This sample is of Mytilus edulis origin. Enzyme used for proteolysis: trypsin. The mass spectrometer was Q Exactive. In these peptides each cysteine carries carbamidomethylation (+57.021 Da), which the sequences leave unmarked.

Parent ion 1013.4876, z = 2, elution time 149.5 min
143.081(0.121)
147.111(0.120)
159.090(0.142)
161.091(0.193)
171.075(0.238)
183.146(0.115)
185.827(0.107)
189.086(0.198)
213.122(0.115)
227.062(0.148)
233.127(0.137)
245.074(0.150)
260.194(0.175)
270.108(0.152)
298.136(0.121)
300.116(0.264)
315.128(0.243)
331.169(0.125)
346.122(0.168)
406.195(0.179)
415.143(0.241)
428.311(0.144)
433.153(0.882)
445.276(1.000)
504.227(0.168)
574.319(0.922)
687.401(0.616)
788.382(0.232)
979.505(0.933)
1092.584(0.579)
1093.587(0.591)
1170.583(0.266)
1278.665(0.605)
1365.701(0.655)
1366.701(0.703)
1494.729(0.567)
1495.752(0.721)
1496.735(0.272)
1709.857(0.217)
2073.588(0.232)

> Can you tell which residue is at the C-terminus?
Lysine, K.

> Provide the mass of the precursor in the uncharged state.
First m/z − 1.00728, then × 2: 2024.961 Da.

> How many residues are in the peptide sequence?
It has 17 residues.

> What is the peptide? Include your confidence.
STEDVESWLYEIEGQLK
Certainty: 99%
Runners-up: none

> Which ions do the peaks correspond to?
* 147.111 = y1
* 159.090 = Imm-W
* 161.091 = a2
* 171.075 = b2-H2O
* 189.086 = b2
* 245.074 = internal ED
* 260.194 = y2
* 300.116 = b3-H2O
* 315.128 = internal EGQ
* 346.122 = internal TED
* 406.195 = internal LYE
* 415.143 = b4-H2O
* 433.153 = b4
* 445.276 = y4
* 574.319 = y5
* 687.401 = y6
* 979.505 = y8
* 1092.584 = y9
* 1093.587 = y9 13C
* 1278.665 = y10
* 1365.701 = y11
* 1366.701 = y11 13C
* 1494.729 = y12

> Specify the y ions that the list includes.
y1, y2, y4, y5, y6, y8, y9, y10, y11 and y12.